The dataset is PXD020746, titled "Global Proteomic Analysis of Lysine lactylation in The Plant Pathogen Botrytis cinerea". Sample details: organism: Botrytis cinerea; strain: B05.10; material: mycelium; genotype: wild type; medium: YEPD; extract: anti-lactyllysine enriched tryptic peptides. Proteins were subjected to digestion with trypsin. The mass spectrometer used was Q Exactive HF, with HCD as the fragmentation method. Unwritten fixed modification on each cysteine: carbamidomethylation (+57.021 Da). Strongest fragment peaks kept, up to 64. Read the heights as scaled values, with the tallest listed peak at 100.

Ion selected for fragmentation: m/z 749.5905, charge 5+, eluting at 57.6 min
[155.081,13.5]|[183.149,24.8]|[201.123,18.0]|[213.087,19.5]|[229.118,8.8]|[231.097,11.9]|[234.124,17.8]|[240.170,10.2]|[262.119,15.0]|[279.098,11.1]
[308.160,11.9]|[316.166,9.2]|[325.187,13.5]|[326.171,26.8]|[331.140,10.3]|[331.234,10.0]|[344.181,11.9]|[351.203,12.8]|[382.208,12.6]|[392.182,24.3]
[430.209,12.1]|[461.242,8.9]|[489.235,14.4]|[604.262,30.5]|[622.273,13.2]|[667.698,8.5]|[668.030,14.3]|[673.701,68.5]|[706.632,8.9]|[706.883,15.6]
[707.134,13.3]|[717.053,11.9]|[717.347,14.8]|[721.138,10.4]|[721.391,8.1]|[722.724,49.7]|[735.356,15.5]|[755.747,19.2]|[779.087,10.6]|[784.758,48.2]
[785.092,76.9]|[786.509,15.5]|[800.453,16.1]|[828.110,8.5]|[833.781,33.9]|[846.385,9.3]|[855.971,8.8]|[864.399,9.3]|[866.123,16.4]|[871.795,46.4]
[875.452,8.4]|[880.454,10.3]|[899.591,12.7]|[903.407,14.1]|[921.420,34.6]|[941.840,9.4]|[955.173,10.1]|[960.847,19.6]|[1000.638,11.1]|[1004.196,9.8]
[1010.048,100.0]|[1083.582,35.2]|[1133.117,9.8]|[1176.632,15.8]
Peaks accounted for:
| m/z | ion |
|---|---|
| 1010.048 | y20^2 |
| 785.092 | y23^3 isotope |
| 673.701 | y20^3 |
| 722.724 | y21^3 |
| 784.758 | y23^3 |
| 871.795 | y25^3 |
| 1083.582 | y21^2 |
| 921.420 | b8 |
| 833.781 | y24^3 |
| 604.262 | b5-H2O |
| 326.171 | b3-H2O |
| 392.182 | internal LYD |
| 960.847 | y28^3 |
| 213.087 | b2-H2O |
| 755.747 | y22^3 |
| 201.123 | internal DL-CO |
| 234.124 | internal NF-CO |
| 800.453 | y16^2 |
| 1176.632 | y23^2 |
| 786.509 | y8 |
| 735.356 | b6 |
| 262.119 | internal NF |
| 717.347 | b6-H2O |
| 489.235 | b4-H2O |
| 903.407 | b8-H2O |
| 155.081 | internal GP |
| 325.187 | internal PIN |
| 622.273 | b5 |
| 899.591 | y9 |
| 382.208 | internal GPIN |
| 344.181 | b3 |
| 231.097 | b2 |
| 1000.638 | y10 |
| 279.098 | internal YD |
| 331.234 | y3 |
| 1133.117 | y22^2 |
| 941.840 | y27^3 |
| 864.399 | b7 |
| 846.385 | b7-H2O |
| 229.118 | internal DL |
| 855.971 | y17-NH3^2 |
Leading candidate: ETLYDLEGPINFSVFPGHQGGPHNHTITALAVALK
ID confidence: very strong, 99%
Modifications: none | Chemical formula: C171H259N45O50 | Calculated monoisotopic mass: 3742.9107 Da | Precursor error: +1.4 ppm | Intensity explained: 78% | Stretches of unproven order: E1-T2, Y4-D5, P9-I10, P16-Q19, G20-H25, T28-V32, A33-K35